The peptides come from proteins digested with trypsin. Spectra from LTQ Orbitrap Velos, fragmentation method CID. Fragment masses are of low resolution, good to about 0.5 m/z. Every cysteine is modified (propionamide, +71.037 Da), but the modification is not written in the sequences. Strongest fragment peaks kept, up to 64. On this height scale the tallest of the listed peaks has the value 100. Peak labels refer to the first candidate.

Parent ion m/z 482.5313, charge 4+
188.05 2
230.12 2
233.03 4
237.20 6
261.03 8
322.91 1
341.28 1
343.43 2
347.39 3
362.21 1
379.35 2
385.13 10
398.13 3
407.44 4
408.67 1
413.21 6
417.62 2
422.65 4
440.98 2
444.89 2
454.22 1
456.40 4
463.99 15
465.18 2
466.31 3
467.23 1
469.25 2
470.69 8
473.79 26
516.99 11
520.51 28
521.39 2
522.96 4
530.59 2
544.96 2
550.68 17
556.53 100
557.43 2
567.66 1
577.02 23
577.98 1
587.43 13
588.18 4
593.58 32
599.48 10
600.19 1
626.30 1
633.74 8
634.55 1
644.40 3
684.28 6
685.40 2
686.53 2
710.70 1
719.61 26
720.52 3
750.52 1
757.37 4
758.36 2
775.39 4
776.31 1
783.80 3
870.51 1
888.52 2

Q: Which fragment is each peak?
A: 237.20 [y4^2], 588.18 [y5], 407.44 [y7^2], 463.99 [y8^2], 520.51 [y9^2], 347.39 [y9^3], 577.02 [y10^2], 385.13 [y10^3], 633.74 [y11^2], 684.28 [y12^2], 719.61 [y13^2], 783.80 [y14^2], 556.53 [y15^3], 599.48 [y16^3], 261.03 [b2], 775.39 [b7], 593.58 [y16-18^3], 644.40 [b6-18], 757.37 [b7-18], 233.03 [a2], 516.99 [y14-18^3 or y14-17^3], 550.68 [y15-18^3 or y15-17^3], 758.36 [b7-18 13C], 776.31 [b7 13C]

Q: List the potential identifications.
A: METQATLILIKPDGLKR, near certain

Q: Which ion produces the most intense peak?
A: What appears at m/z 556.53 is y15^3, namely the last 15 residues (TQATLILIKPDGLKR), charge 3+.

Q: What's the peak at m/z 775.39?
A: m/z: 775.39 | Ion: b7 | Description: the first 7 residues (METQATL), charge 1+

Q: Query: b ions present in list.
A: b2 and b7.